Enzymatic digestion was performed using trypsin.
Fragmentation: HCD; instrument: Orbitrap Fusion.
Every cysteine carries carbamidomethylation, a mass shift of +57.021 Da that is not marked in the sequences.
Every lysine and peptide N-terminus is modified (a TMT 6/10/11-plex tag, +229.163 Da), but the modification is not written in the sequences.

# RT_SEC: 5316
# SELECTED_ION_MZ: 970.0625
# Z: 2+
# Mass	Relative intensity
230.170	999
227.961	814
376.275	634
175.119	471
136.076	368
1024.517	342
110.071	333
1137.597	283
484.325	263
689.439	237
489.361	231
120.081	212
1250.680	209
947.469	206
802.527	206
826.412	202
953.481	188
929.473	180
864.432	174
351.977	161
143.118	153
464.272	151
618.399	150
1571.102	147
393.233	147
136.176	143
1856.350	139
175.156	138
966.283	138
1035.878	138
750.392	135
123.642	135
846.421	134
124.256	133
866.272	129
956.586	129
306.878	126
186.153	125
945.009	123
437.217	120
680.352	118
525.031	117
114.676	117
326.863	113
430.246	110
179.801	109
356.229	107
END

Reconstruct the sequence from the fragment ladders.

The precursor ion at m/z 970.0625 carries charge 2+, so its neutral mass is 1938.110 Da.

y ions read from the C-terminal end; the starting point is water plus a proton (19.018):
y1 376.275: +357.257 = K(+229.16)
y2 489.361: +113.086 = L/I
y3 618.399: +129.038 = E
y4 689.439: +71.040 = A
y5 802.527: +113.088 = L/I
Going from the last y ion to the whole peptide (MH+): 1136.59 = an unresolved gap

From the N-terminus, the b series, with one proton (1.007) as its origin:
b1 393.233: +392.226 = Y with the terminal +229.16
b2 464.272: +71.039 = A
b4 680.352: +216.080 = a gap consistent with D + T, or E + S
b 953.481: +273.129 = a gap consistent with C(+57.02) + L/I, or S + W
b 1024.517: +71.036 = A
b 1137.597: +113.080 = L/I
b 1250.680: +113.083 = L/I

So far the sequence reads YA[gap 216.080][gap 273.129]ALLAELK, with masses in place of the unread parts. Leu and Ile weigh the same, so both are written L.

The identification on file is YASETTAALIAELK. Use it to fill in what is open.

SE accounts for the 216.080 gap (calc. 216.075).
TTA accounts for the 273.129 gap (calc. 273.132).
Peptide mass: 1938.108 Da (calculated).

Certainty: 99%
Annotated peaks:
136.08	Imm-Y
230.17	cleaved tag
376.28	y1
393.23	b1
464.27	b2
489.36	y2
618.40	y3
680.35	b4
689.44	y4
802.53	y5
864.43	b6-H2O
953.48	b7
1024.52	b8
1137.60	b9
1250.68	b10